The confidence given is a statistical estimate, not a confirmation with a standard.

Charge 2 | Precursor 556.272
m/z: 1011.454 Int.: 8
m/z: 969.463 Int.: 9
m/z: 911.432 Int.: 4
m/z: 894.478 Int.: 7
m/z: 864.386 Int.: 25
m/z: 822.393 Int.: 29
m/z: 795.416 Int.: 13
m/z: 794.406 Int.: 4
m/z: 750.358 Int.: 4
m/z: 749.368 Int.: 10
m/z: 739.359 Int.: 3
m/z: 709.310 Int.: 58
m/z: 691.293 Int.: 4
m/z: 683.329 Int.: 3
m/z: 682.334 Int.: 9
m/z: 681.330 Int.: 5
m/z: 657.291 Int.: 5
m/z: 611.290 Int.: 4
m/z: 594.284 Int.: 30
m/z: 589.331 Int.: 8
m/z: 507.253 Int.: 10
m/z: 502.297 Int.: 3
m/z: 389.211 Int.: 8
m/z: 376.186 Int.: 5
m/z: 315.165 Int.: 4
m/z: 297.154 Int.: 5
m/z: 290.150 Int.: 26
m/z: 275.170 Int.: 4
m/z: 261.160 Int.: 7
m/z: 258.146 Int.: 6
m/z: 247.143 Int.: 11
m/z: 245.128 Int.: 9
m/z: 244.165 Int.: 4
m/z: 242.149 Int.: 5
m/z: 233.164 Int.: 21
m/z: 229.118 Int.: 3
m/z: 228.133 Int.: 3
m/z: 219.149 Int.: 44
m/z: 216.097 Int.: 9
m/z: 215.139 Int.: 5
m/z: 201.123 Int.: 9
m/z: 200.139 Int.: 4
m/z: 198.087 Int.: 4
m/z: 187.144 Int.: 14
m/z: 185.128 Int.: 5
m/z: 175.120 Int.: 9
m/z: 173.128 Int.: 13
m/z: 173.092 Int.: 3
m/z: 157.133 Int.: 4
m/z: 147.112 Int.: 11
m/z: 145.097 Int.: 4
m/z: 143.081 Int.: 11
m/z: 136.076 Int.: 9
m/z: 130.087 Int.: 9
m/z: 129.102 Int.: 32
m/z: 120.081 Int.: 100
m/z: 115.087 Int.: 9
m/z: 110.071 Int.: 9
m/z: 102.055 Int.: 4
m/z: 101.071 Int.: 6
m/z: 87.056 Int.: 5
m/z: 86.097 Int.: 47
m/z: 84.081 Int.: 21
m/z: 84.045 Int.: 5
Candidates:
  AAFLDSGSTSR (confidence 0.99)
Monoisotopic mass: 1110.5306 Da; Intensity explained: 49%; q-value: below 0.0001; Protein match: Uncharacterized protein (107980454, A0A7M7QVB9); Neutral mass: 1110.529 Da
What each peak is: 86.097: Imm-L/I | 115.087: a2 | 120.081: Imm-F | 143.081: b2 | 175.120: y1 | 201.123: int. LD-CO | 229.118: int. LD | 233.164: int. FL-CO | 261.160: int. FL | 290.150: b3 | 376.186: int. FLD | 507.253: y5 | 594.284: y6 | 691.293: y7-H2O | 709.310: y7 | 822.393: y8 | 969.463: y9
Looks chimeric with: VFDC[Carbamidomethyl]SLNQK [z=2] - 147.112: y1 | 247.143: b2 | 275.170: y2 | 389.211: y3 | 502.297: y4 | 589.331: y5 | 864.386: y7 | 1011.454: y8

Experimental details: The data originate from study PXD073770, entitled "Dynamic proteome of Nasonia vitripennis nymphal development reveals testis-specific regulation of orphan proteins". Biological source: Nasonia vitripennis. enzyme=trypsin. MS used: Q Exactive HF.